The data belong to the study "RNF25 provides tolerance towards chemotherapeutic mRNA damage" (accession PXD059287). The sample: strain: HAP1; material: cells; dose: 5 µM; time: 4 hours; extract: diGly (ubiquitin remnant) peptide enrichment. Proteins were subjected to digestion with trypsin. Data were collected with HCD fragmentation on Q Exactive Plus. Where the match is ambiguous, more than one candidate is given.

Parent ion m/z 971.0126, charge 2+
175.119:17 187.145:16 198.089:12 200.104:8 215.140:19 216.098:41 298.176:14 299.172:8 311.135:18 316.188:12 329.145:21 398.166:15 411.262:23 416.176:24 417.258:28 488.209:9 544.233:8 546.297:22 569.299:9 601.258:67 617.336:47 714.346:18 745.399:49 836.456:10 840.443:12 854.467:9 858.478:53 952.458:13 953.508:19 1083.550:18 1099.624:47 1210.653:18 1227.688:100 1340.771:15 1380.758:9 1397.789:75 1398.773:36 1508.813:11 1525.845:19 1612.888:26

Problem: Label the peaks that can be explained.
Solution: y1 = 175.119, SQ-18 internal = 198.089, QA internal = 200.104, SQ internal = 216.098, QGI internal = 299.172, b3-18 = 311.135, b3 = 329.145, b4-18 = 398.166, b4 = 416.176, y2 = 417.258, b5 = 544.233, y3 = 546.297, b6 = 601.258, y4 = 617.336, b7 = 714.346, y5 = 745.399, y6 = 858.478, b9-18 = 952.458, b10 = 1083.550, y8 = 1099.624, y9-17 = 1210.653, y9 = 1227.688, y10 = 1340.771, y11-17 = 1380.758, y11 = 1397.789, y12-17 = 1508.813, y12 = 1525.845, y13 = 1612.888

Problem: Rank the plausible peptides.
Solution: (ac)-ASQSQGIQQLLQAEK(gg)R
Reliability: 99%

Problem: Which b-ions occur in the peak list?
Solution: b3, b4, b5, b6, b7 and b10.

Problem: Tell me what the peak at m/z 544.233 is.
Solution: The peak at m/z 544.233 comes from b5, that is, the first 5 residues (ASQSQ), charge 1+.